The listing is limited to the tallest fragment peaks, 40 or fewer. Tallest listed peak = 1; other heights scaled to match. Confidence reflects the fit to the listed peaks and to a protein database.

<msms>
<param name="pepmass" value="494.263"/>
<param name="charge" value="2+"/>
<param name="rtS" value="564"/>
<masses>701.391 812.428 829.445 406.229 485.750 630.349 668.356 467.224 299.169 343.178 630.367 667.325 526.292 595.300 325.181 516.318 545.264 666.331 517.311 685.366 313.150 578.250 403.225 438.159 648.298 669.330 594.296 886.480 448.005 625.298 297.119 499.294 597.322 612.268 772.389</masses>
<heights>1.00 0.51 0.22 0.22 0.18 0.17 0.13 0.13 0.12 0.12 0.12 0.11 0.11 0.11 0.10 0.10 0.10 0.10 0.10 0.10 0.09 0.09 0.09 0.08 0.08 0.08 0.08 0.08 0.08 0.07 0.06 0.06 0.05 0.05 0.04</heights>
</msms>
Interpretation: SAQANLANAK
Posterior probability: 99%
Mods: none; Taxon: Flavobacterium johnsoniae
Peak annotations:
299.169 int. ANL
403.225 y4
485.750 p-NH3²⁺
499.294 y5-NH3
516.318 y5
630.349 y6
701.391 y7
812.428 y8-NH3
829.445 y8

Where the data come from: Sample organism: Flavobacterium johnsoniae. The protease here was trypsin. Acquisition instrument: timsTOF Pro.